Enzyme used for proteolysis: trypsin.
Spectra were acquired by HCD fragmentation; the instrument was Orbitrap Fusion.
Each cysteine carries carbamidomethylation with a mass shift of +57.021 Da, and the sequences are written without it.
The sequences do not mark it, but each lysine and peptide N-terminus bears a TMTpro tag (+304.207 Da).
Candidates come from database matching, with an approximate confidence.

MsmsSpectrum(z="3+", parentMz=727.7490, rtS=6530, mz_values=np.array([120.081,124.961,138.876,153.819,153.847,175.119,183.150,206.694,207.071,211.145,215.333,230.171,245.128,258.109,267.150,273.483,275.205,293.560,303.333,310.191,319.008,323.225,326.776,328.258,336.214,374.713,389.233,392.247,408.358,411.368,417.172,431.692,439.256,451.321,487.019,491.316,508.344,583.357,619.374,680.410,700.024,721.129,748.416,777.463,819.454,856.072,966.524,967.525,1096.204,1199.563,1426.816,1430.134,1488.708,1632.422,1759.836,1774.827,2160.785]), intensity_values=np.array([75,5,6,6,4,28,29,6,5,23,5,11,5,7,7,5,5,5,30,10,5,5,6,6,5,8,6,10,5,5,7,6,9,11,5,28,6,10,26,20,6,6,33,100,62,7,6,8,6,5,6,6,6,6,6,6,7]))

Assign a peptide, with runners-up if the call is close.
SVQEAFPLLDPPPPITR, probability 99%

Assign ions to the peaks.
Imm-F	120.081
y1	175.119
int. PL-CO	183.150
int. PL	211.145
int. FP	245.128
int. QE	258.109
y7(2+)	389.233
b1	392.247
int. PLLD	439.256
b2	491.316
y5	583.357
b3	619.374
y6	680.410
b4	748.416
y7	777.463
b5	819.454
b6	966.524